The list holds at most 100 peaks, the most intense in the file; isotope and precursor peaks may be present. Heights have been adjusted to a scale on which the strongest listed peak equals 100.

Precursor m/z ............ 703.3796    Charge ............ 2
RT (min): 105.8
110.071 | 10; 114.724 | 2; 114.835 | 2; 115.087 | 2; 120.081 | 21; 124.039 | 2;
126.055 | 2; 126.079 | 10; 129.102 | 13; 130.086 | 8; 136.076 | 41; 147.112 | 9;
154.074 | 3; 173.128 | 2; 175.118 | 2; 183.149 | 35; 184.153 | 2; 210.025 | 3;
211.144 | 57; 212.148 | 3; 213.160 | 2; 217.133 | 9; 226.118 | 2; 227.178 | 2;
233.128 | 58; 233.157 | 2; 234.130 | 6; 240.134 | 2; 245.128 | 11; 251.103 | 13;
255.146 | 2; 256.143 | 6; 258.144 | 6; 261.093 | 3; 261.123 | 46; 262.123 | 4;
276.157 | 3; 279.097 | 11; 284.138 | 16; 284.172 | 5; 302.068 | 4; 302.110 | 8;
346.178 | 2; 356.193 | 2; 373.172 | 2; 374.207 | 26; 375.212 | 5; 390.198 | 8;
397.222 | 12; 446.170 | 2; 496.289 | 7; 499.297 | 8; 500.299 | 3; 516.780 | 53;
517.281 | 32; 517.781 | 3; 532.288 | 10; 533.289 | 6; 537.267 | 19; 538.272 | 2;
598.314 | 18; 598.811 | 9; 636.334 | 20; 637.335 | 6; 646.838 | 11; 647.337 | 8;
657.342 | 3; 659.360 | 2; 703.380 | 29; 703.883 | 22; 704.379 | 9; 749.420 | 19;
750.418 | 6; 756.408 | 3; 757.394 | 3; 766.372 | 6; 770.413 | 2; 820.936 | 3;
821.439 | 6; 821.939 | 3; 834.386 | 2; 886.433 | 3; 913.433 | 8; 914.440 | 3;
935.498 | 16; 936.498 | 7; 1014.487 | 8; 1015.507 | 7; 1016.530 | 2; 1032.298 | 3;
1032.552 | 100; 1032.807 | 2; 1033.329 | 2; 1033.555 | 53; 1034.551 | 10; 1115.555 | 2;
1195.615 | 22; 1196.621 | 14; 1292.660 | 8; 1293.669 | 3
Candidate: IPYPWLVFNEK, confident
Modified residues: none; Chemical formula: C71H100N14O16; Calculated mass: 1404.7442 Da; Precursor mass error: +0.3 ppm; Backbone bonds with an ion: 10 of 10; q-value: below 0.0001
Peak labels:
y1 147.11
y2 276.16
y3 390.20
y4 537.27
y5 636.33
y6 749.42
y7 935.50
y8 1032.55
y8++ 516.78
y9 1195.62
y9++ 598.31
y10 1292.66
y10++ 646.84
b2 211.14
b3 374.21
b5 657.34
y1-H2O 129.10
y1-NH3 130.09
y2-H2O 258.14
y3-NH3 373.17
b3-H2O 356.19
a2 183.15
parent++ 703.38
internal LV 213.16
internal PY-CO 233.13
internal PW-CO 256.14
internal PY 261.12
internal PW 284.14
internal PWL 397.22
internal PWLV 496.29
internal PYPWLV 756.41
imm. F 120.08
imm. Y 136.08
a2 M+1 184.15
b2 M+1 212.15
internal PY-CO M+1 234.13
b3 M+1 375.21
y8++ M+1 517.28
y8++ M+2 517.78
y4 M+1 538.27
y9++ M+1 598.81
y5 M+1 637.34
y10++ M+1 647.34
parent++ M+1 703.88
parent++ M+2 704.38
y6 M+1 750.42
y7 M+1 936.50
y8 M+1 1033.56
y8 M+2 1034.55
y9 M+1 1196.62
y10 M+1 1293.67

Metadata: This sample is of Arabidopsis thaliana origin. Tissues homogenized, trypsin digested; full proteome fractionated by hydrophilic strong anion exchange (24 fractions), phosphopeptides IMAC-enriched and basic RP fractionated; native SEC (Superose 6, 80 fractions); DDA on Q Exactive HF. Conditions of this sample: strain: Columbia-0; genotype: wild type. Protease used: trypsin. The mass spectrometer used was Q Exactive HF, with HCD as the fragmentation method.